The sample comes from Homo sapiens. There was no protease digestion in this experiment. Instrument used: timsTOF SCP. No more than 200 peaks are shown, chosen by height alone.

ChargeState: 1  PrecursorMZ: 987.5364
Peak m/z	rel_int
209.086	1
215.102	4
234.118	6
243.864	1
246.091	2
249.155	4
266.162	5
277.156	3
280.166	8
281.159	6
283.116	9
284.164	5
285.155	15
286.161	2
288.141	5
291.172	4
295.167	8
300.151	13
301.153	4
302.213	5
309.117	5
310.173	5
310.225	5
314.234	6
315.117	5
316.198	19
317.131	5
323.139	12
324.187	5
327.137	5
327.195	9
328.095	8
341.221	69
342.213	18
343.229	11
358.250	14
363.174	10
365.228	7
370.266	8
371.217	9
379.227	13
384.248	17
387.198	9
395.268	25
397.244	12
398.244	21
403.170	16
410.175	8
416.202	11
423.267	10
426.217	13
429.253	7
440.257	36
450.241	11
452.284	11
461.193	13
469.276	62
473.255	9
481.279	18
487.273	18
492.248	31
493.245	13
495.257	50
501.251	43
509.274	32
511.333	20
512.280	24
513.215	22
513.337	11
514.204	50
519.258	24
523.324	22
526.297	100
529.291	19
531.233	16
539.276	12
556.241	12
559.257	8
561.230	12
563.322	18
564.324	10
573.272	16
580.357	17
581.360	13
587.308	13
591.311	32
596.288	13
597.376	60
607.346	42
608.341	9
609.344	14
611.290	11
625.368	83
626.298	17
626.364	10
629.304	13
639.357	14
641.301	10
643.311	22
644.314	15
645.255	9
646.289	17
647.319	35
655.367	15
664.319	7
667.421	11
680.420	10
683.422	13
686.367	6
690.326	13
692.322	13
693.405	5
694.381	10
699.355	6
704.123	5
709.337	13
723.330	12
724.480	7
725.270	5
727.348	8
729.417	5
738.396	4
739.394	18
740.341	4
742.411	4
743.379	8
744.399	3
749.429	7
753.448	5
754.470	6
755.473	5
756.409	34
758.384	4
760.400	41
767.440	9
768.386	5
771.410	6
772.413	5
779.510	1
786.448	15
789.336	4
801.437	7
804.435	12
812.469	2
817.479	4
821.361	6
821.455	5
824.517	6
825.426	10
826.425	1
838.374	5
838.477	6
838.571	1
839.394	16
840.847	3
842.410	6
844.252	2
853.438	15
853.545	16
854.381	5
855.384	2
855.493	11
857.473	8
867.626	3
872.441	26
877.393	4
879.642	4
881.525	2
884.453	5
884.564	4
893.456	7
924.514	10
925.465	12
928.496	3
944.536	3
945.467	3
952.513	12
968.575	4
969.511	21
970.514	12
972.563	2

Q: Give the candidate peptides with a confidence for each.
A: NLLQGVMNV
Estimated confidence: very strong, 99%

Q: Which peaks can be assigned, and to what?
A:
* 526.297 = b5
* 625.368 = b6
* 341.221 = b3
* 469.276 = b4
* 597.376 = a6
* 607.346 = b6-H2O
* 760.400 = y7
* 647.319 = y6
* 756.409 = b7
* 509.274 = b5-NH3
* 519.258 = y5
* 398.244 = LQGV internal
* 969.511 = p-H2O
* 739.394 = b7-NH3
* 285.155 = QGV internal
* 853.438 = b8-NH3
* 970.514 = p-H2O 13C
* 416.202 = QGVM internal
* 626.364 = b6 13C
* 363.174 = y3
* 608.341 = b6-NH3
* 743.379 = y7-NH3
* 288.141 = GVM internal
* 738.396 = b7-H2O
* 286.161 = QGV internal 13C

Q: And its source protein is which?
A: Vacuolar protein sorting-associated protein 53 homolog (VPS53, Q5VIR6), residues 176 to 184.

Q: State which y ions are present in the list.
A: y3, y5, y6 and y7.

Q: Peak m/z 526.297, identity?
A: mz=526.297; ion=b5; description=the first 5 residues (NLLQG), charge 1+

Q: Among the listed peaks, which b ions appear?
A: b3, b4, b5, b6 and b7.